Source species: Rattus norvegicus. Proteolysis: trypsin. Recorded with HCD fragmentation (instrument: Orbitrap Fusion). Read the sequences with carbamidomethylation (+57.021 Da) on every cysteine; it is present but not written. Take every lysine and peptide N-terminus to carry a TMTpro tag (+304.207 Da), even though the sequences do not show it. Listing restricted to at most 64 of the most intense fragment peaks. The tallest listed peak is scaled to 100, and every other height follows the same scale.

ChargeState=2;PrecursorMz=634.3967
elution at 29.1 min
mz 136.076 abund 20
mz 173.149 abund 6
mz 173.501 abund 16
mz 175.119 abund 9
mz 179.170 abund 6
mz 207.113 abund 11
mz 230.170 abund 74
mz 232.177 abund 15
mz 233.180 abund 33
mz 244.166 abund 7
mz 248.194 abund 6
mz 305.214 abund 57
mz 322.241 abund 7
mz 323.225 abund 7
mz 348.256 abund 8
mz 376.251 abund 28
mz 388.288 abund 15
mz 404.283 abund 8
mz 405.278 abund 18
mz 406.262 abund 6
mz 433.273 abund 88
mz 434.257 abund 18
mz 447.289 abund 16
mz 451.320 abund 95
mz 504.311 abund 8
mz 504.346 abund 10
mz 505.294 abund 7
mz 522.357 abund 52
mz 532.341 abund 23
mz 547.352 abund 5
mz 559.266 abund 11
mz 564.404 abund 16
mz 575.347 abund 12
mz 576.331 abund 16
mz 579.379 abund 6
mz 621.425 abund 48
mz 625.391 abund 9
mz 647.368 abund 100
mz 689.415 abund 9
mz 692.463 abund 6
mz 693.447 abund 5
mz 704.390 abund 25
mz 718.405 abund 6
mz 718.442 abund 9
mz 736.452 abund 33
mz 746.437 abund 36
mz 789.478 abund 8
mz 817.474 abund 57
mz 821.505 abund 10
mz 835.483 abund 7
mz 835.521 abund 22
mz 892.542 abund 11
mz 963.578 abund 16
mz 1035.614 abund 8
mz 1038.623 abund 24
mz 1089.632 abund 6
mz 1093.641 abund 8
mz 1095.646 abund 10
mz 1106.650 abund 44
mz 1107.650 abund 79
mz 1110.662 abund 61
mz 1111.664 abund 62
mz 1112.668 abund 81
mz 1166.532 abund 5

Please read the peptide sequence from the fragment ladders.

The neutral mass is 1266.779 Da for the 2+ precursor at m/z 634.3967.

In the y series, reading runs from the C-terminus and begins at water plus a proton (19.018):
y1 451.320: +432.302 = K(+304.21)
y2 564.404: +113.084 = L/I
y3 693.447: +129.043 = E
y? 821.505: +128.058 = possibly Q, or A + G (order not shown)
y? 892.542: +71.037 = A
What remains between the final y ion and the whole peptide (MH+)? 375.24 = A with the terminal +304.21

b ladder, read from the N-terminal end, beginning with a proton (1.007):
b1 376.251: +375.244 = A with the terminal +304.21
b2 447.289: +71.038 = A
b3 504.311: +57.022 = G
b4 575.347: +71.036 = A
b5 704.390: +129.043 = E
b6 817.474: +113.084 = L/I
From the last b ion up to MH+ less water: 432.30 = K(+304.21)

It matches AAGAELK, which is 1266.779 Da by calculation. The masses do not tell L from I, so that choice is not read from the ladders.

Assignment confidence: high
Labelled peaks:
305.214: tag ion
348.256: a1
376.251: b1
447.289: b2
451.320: y1
504.311: b3
547.352: a4
564.404: y2
575.347: b4
625.391: parent-H2O++
693.447: y3
704.390: b5
789.478: a6
817.474: b6
821.505: y5
892.542: y6